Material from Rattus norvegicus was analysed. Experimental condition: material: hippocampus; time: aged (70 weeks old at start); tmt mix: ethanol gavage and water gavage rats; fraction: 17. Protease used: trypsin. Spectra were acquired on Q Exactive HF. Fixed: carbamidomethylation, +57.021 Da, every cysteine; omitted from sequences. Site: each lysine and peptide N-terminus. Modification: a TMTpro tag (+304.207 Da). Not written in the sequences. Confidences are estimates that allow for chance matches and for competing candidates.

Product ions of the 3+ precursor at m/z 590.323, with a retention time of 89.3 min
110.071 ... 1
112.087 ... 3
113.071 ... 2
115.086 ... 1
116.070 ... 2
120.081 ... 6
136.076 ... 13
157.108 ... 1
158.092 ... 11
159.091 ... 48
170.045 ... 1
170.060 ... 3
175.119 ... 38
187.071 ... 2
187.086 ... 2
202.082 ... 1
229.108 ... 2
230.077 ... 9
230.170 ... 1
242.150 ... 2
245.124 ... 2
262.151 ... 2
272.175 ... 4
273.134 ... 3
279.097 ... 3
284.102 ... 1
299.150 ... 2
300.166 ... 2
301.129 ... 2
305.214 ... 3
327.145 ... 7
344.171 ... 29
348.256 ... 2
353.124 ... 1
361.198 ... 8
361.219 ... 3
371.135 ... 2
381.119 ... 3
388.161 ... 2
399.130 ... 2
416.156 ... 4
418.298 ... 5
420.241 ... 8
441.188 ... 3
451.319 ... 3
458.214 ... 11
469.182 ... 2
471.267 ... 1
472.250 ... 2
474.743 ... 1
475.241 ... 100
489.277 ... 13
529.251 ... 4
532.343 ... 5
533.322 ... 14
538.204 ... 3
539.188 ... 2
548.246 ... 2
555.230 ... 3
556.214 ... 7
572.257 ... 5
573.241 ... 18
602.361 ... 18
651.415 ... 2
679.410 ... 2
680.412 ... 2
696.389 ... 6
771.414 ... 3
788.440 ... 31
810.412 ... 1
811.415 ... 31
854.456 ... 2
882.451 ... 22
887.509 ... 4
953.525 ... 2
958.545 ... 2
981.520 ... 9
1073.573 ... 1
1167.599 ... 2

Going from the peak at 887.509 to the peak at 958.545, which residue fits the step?
Gap of 71.036 observed, consistent with residue mass 71.037 for alanine (A).

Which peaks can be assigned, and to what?
imm(R-NH3) at 112.087, imm(Y) at 136.076, y(1)-H2O at 157.108, y(1)-NH3 at 158.092, imm(W) at 159.091, y(1) at 175.119, int. DA at 187.071, int. IQ at 242.150, y(2)-NH3 at 245.124, y(2) at 262.151, int. YD at 279.097, tag ion at 305.214, y(3) at 361.219, b(1) at 420.241, y(4)-H2O at 471.267, y(4)-NH3 at 472.250, y(4) at 489.277, b(2) at 533.322, y(5) at 602.361, b(3) at 696.389, y(6)-NH3 at 771.414, y(6) at 788.440, b(4) at 811.415, a(5) at 854.456, b(5) at 882.451, y(7) at 887.509, a(6) at 953.525, y(8) at 958.545, b(6) at 981.520, y(9) at 1073.573, b(7) at 1167.599

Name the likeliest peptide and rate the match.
{"DLYDAVWIQVSR": 0.99}

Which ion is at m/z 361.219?
At m/z 361.219 the ion is y(3), which denotes the last 3 residues (VSR), charge 1+.

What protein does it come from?
ubiquitinyl hydrolase 1 (Usp32, A0ABK0LXJ2), residues 1188 to 1199 (other genes whose proteins hold it: 1).

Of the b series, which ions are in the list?
b1, b2, b3, b4, b5, b6 and b7.